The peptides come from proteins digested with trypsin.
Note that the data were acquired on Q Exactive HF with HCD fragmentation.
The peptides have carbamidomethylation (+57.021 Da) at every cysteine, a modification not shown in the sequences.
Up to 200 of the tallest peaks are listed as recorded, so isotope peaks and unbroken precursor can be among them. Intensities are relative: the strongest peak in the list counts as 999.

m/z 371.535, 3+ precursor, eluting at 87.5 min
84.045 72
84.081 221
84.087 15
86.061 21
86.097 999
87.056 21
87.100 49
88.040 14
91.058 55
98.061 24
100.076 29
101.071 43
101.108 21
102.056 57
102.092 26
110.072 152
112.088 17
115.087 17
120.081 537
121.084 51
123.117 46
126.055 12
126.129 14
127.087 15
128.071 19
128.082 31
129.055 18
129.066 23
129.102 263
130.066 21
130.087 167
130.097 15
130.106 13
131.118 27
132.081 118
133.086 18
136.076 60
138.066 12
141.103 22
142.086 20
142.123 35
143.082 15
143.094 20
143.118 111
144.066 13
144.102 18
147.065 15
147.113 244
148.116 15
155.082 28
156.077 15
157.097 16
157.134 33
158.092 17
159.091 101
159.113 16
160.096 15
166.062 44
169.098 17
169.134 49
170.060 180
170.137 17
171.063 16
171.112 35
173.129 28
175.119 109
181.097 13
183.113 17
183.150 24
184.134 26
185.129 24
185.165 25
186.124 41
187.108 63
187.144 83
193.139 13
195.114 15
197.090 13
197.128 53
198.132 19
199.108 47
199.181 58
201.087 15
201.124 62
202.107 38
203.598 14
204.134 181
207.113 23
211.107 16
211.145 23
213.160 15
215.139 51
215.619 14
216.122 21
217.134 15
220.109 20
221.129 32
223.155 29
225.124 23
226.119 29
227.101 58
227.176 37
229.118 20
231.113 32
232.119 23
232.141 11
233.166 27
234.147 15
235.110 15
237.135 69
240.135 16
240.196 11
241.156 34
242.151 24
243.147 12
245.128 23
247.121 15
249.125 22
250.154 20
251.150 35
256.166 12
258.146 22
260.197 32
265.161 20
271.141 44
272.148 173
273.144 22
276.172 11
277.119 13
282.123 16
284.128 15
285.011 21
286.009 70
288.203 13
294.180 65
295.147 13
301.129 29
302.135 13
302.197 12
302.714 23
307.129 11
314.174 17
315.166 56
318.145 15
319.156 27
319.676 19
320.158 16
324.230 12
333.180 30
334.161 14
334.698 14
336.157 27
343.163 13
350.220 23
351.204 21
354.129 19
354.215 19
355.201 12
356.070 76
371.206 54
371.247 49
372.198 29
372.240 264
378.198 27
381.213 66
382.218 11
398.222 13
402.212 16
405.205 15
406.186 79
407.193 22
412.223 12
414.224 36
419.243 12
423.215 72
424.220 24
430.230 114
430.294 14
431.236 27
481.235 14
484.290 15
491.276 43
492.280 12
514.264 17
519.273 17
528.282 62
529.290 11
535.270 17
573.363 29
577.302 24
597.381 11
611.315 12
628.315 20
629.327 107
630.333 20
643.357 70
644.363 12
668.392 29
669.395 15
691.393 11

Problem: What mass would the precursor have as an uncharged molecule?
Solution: Applying (m/z − 1.00728) × 3 yields 1111.583 Da.

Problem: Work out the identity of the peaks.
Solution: 147.113 is y1, 204.134 is y2, 333.180 is y3, 430.230 is y4, 215.619 is y4^2, 577.302 is y5, 414.224 is y7^2, 423.215 is b3, 129.102 is y1-H2O, 130.087 is y1-NH3, 186.124 is y2-H2O, 187.108 is y2-NH3, 315.166 is y3-H2O, 412.223 is y4-H2O, 405.205 is b3-H2O, 350.220 is int VHI, 398.222 is int HIF, 84.045 is imm E-H2O, 84.081 is imm K-NH3, 86.097 is imm L/I, 101.108 is imm K, 102.056 is imm E, 110.072 is imm H, 120.081 is imm F, 159.091 is imm W, 87.100 is imm L/I+i, 121.084 is imm F+i, 148.116 is y1+i, 160.096 is imm W+i, 424.220 is b3+i, 431.236 is y4+i

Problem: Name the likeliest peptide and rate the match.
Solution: WVHIFPEGK
Confidence in the match: very strong, 99%
Not ruled out: none in contention

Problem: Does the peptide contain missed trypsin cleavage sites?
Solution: Zero.